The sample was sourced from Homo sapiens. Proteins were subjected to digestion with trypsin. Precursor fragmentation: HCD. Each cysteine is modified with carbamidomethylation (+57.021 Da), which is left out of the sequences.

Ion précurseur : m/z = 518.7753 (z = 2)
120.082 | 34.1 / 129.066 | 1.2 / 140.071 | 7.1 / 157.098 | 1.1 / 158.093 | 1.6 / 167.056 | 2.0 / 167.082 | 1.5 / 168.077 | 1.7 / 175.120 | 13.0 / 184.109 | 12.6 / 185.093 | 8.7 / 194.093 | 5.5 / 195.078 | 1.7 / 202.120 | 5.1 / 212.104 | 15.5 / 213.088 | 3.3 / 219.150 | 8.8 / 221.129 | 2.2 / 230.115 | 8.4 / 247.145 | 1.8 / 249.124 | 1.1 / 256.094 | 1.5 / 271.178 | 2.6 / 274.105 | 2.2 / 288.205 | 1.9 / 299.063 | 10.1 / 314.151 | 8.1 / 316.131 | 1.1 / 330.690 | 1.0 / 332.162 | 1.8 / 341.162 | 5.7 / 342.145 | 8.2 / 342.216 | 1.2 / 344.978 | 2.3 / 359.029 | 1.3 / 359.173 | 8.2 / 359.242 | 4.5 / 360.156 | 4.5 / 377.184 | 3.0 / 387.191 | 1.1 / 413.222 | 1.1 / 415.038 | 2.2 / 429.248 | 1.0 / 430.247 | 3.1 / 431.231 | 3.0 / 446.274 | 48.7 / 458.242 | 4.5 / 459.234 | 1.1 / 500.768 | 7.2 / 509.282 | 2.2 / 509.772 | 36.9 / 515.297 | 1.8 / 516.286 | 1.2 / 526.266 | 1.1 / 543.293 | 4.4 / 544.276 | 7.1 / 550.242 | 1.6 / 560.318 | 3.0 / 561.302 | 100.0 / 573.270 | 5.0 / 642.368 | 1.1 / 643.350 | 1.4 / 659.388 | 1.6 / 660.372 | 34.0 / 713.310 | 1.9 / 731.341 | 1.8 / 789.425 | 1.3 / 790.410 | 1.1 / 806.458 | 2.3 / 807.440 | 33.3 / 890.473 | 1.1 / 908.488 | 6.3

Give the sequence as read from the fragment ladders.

The precursor has m/z 518.7753 and charge 2+, which gives a neutral mass of 1035.536 Da.

y series, read from the C-terminus, starting from water plus a proton (19.018):
y1 175.120: +156.102 = R
y2 288.205: +113.085 = L/I
y3 359.242: +71.037 = A
y4 446.274: +87.032 = S
y5 561.302: +115.028 = tentatively D
y6 660.372: +99.070 = V
y7 807.440: +147.068 = F
y8 908.488: +101.048 = T
Spacing between the final y ion and MH+: 128.06 = Q

With a proton (1.007) as the starting point, the b ladder from the N-terminus reads:
b2 230.115: +229.108 = a mass that would fit Q + T
b3 377.184: +147.069 = F

Sequence with mass gaps: QTFV<115.028>SALR. L is written for L/I.

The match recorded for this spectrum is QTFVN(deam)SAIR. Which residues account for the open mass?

N(deam) accounts for the 115.028 gap (calc. 115.027).
Whole peptide: calculated 1035.535 Da, measured 1035.536.

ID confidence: 0.90
Peak annotations: imm F at 120.082 | y1-NH3 at 158.093 | y1 at 175.120 | a2 at 202.120 | b2-H2O at 212.104 | b2-NH3 at 213.088 | int(FV-CO) at 219.150 | int(TF-CO) at 221.129 | b2 at 230.115 | int(FV) at 247.145 | int(TF) at 249.124 | int(N(deam)SA-H2O) at 256.094 | y2-NH3 at 271.178 | int(N(deam)SA) at 274.105 | y2 at 288.205 | y6++ at 330.690 | y3-NH3 at 342.216 | b3-H2O at 359.173 | y3 at 359.242 | b3-NH3 at 360.156 | b3 at 377.184 | int(N(deam)SAI) at 387.191 | y4-NH3 at 429.248 | y4 at 446.274 | b4-H2O at 458.242 | prec-H2O++ at 509.772 | y5-H2O at 543.293 | y5-NH3 at 544.276 | y5 at 561.302 | b5-H2O at 573.270 | y6-NH3 at 643.350 | y6 at 660.372 | b7-H2O at 731.341 | y7-H2O at 789.425 | y7-NH3 at 790.410 | y7 at 807.440 | y8-H2O at 890.473 | y8 at 908.488